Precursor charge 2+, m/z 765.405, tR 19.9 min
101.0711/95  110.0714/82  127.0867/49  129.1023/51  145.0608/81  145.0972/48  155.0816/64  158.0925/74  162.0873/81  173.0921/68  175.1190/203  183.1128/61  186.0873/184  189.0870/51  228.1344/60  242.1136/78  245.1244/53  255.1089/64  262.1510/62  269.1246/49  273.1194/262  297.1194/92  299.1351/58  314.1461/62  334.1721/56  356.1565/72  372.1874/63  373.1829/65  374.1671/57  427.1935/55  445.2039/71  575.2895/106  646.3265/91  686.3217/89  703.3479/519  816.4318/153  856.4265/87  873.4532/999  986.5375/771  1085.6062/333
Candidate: ATSGQVIGIGAGQQSR [0.99]
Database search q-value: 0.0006
Protein match: Bifunctional purine biosynthesis protein ATIC (O3P69_017433, A0AAW0TWC8)
Location: 436-451
Organism: Scylla paramamosain
Precursor neutral mass: 1528.795 Da
Specificity: one end was not made by the enzyme
Stretches of unproven order: A1-T2, S3-Q5, G12-Q14
Interpreted peaks: 101.0711 [Q immonium], 145.0608 [int. SG], 145.0972 [a2], 155.0816 [b2-H2O], 158.0925 [y1-NH3], 173.0921 [b2], 175.1190 [y1], 186.0873 [int. GQ], 189.0870 [int. TS], 228.1344 [int. QV], 242.1136 [b3-H2O], 245.1244 [y2-NH3], 255.1089 [int. SGQ-H2O], 262.1510 [y2], 273.1194 [int. SGQ], 299.1351 [b4-H2O], 314.1461 [int. GQQ], 372.1874 [int. SGQV], 373.1829 [y3-NH3], 374.1671 [int. TSGQ], 427.1935 [b5-H2O], 445.2039 [b5], 575.2895 [y5], 646.3265 [y6], 686.3217 [y7-NH3], 703.3479 [y7], 816.4318 [y8], 856.4265 [y9-NH3], 873.4532 [y9], 986.5375 [y10], 1085.6062 [y11]

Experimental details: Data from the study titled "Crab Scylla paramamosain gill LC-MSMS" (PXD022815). The specimen is from Scylla paramamosain. The enzyme used for digestion was trypsin. Acquisition: HCD on Orbitrap Fusion Lumos.